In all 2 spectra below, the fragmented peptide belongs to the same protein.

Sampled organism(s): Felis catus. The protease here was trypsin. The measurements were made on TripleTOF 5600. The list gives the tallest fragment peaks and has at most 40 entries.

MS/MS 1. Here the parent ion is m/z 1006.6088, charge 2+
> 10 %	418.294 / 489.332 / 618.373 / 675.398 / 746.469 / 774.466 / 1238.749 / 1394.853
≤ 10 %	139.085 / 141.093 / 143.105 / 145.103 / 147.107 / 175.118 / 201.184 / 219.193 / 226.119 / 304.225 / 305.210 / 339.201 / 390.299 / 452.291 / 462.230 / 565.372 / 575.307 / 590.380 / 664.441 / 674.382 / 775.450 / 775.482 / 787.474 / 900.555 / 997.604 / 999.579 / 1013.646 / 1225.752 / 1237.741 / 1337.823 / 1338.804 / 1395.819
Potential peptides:
1) [iTRAQ8plex]-IAEGVPQLLIVLTADR | 99%
Fragment matches:
- y11, 1238.749
- b5, 774.466
- b1, 418.294
- y13, 1394.853
- b4, 675.398
- b3, 618.373
- b2, 489.332
- a5, 746.469
- y1, 175.118
- whole tag, 305.210
- y6, 674.382
- a1, 390.299
- y12, 1337.823
- int. PQL, 339.201
- y8, 900.555
- int. PQLLI, 565.372
- y7, 787.474
- int. PQ, 226.119
- b9, 1225.752
- y5, 575.307
- b7, 999.579
- y9, 1013.646
- y4, 462.230
- a3, 590.380
- precursor-H2O²⁺, 997.604
- int. PQLLIV, 664.441
- b10, 1338.804

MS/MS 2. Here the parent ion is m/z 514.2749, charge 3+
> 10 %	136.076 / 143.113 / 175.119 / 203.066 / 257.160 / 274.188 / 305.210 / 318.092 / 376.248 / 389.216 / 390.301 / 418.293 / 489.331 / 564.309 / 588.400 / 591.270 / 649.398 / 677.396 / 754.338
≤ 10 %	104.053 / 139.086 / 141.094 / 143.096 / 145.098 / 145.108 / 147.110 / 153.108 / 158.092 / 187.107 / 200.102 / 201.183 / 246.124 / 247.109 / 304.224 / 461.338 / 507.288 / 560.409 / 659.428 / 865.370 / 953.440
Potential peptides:
1) [iTRAQ8plex]-IAVAQYSDDVR | 99%
Fragment matches:
- b2, 489.331
- y2, 274.188
- b1, 418.293
- b3, 588.400
- Y immonium, 136.076
- y1, 175.119
- y6, 754.338
- whole tag, 305.210
- y5, 591.270
- int. SDD, 318.092
- int. SD, 203.066
- y3, 389.216
- y2-NH3, 257.160
- a1, 390.301
- y1-NH3, 158.092
- a2, 461.338
- a3, 560.409
- y7-NH3, 865.370
- int. AQ, 200.102
- y8, 953.440
- b4, 659.428

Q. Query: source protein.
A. Collagen type VI alpha 3 chain (COL6A3, A0ABI7X184).